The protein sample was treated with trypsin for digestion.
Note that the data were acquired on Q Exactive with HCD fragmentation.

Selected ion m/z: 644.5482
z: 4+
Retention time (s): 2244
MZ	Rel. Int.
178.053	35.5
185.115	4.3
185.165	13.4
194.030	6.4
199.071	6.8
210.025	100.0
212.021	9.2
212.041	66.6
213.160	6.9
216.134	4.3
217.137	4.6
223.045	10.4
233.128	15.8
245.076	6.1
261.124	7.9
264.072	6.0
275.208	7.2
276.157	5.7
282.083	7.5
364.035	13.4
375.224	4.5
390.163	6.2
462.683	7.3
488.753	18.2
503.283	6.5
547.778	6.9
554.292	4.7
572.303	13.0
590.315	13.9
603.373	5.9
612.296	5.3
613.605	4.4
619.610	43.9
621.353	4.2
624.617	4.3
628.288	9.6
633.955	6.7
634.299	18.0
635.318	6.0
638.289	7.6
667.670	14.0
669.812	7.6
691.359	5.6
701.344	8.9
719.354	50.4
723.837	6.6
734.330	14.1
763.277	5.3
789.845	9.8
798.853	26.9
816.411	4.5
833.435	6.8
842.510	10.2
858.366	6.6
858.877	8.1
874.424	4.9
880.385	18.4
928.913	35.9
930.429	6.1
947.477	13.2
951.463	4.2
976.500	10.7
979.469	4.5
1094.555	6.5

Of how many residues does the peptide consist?
Peptide length = 22 residues.

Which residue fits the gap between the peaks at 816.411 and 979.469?
The gap comes to 163.058. The residue that fits is tyrosine (Y), residue mass 163.063.

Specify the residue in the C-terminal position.
K = lysine.

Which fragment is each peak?
b7 (719.354); y15³⁺ (619.610); y15²⁺ (928.913); y13²⁺ (798.853); y14²⁺ (880.385); y12²⁺ (734.330); b6 (590.315); y8 (947.477); b6-H2O (572.303); y13-H2O²⁺ (789.845); b7-H2O (701.344); y11²⁺ (669.812); y2 (275.208); y9²⁺ (547.778); y7 (833.435); b5 (503.283); y9 (1094.555); internal-EPY (390.163); y5 (603.373); a7 (691.359); y10²⁺ (612.296); internal-PYEEDE (763.277); b9 (979.469); b8 (816.411)

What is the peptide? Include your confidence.
KLSSSSEPYEEDEFNDDQSIKK, confident

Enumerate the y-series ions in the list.
y2, y5, y7, y8, y9, y10, y11, y12, y13, y14 and y15.